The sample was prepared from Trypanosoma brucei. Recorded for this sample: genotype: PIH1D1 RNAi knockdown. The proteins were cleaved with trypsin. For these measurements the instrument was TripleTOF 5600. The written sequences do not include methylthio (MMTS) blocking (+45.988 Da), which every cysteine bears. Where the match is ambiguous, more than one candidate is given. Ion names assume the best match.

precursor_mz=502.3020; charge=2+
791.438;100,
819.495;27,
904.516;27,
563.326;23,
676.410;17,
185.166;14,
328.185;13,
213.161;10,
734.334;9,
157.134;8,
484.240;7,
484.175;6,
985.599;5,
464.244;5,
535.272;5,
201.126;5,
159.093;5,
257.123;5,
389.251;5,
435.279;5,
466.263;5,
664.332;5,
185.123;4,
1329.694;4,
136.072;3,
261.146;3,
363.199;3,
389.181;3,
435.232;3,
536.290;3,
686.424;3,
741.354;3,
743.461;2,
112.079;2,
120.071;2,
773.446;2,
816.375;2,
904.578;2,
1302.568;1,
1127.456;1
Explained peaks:
y(3): 435.279
y(4): 563.326
y(5): 676.410
y(6): 791.438
y(7): 904.516
b(2): 213.161
b(3): 328.185
a(2): 185.166
Potential peptides: {"VLDIQLFR": "99%"}
Modified residues: none | Calculated mass: 1002.5862 Da | Mass error: +3.2 ppm | Matched intensity: 58% | Protein match: serine--tRNA ligase (Tb11.02.5020, Q384V4) | Location: 2-9 | Taxon: Trypanosoma brucei | Precursor neutral mass: 1002.589 Da